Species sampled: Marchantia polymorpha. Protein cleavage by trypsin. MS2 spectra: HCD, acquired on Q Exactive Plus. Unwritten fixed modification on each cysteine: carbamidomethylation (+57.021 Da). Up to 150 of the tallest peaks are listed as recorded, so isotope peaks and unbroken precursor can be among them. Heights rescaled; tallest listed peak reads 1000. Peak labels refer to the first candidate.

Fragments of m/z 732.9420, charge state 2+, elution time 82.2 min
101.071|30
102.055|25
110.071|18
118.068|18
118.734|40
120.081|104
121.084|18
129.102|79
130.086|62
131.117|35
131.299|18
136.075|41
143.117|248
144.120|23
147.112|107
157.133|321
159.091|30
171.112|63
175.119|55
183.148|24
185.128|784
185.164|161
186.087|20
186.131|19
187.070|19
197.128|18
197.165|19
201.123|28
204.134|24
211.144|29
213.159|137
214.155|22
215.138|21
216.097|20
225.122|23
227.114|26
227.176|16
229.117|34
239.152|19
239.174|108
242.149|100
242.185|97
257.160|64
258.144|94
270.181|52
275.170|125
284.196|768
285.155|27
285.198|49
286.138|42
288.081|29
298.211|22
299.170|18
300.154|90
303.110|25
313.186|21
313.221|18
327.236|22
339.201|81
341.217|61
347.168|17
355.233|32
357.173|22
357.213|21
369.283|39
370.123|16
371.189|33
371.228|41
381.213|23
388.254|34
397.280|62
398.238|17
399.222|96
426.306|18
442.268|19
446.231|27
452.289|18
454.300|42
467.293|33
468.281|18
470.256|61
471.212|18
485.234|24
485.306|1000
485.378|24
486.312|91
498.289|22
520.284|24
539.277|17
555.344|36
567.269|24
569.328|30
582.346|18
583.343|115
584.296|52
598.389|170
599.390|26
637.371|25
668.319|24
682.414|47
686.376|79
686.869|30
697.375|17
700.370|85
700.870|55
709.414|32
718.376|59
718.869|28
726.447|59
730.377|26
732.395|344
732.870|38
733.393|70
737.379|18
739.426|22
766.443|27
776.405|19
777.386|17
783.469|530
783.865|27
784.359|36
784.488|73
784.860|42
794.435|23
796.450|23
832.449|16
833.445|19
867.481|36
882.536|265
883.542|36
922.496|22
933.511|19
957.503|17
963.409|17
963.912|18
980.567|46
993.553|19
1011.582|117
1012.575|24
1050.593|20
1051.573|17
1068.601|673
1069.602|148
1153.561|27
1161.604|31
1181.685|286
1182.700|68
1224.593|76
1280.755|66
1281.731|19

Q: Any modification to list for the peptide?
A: Nope.

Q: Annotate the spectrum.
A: 147.112 is y(1) +K | 275.170 is y(2) +Q | 388.254 is y(3) +I | 485.306 is y(4) +P | 598.389 is y(5) +L | 726.447 is y(6) +Q | 783.469 is y(7) +G | 882.536 is y(8) +V | 1011.582 is y(9) +E | 1068.601 is y(10) +G | 1181.685 is y(11) +L | 1280.755 is y(12) +V | 185.128 is b(2) +AI | 284.196 is b(3) +V | 397.280 is b(4) +L | 454.300 is b(5) +G | 583.343 is b(6) +E | 682.414 is b(7) +V | 739.426 is b(8) +G | 980.567 is b(10) +QL | 129.102 is y(1)-H2O | 130.086 is y(1)-NH3 | 257.160 is y(2)-H2O | 258.144 is y(2)-NH3 | 371.228 is y(3)-NH3 | 467.293 is y(4)-H2O | 468.281 is y(4)-NH3 | 766.443 is y(7)-NH3 | 1050.593 is y(10)-H2O | 1051.573 is y(10)-NH3 | 582.346 is y(11)-H2O++ | 157.133 is a(2) | 369.283 is a(4) | 426.306 is a(5) | 555.344 is a(6) | 143.117 is int. LG-CO | 171.112 is int. LG | 183.148 is int. LP-CO | 185.164 is int. IV-CO | 186.087 is int. GQ | 187.070 is int. GE | 201.123 is int. EV-CO | 211.144 is int. LP | 213.159 is int. IV | 214.155 is int. QL-CO | 229.117 is int. EV | 242.149 is int. QL | 270.181 is int. VLG | 285.155 is int. VGQ | 286.138 is int. GEV | 299.170 is int. GQL | 300.154 is int. LGE | 339.201 is int. QLP | 398.238 is int. VGQL | 399.222 is int. VLGE | 101.071 is imm(Q) | 102.055 is imm(E) | 144.120 is int. LG-CO isotope | 186.131 is b(2) isotope | 285.198 is b(3) isotope | 486.312 is y(4) isotope | 599.390 is y(5) isotope | 883.542 is y(8) isotope | 1069.602 is y(10) isotope

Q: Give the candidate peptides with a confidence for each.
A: AIVLGEVGQLPIQK
Est. probability: 99%
Other possibilities: none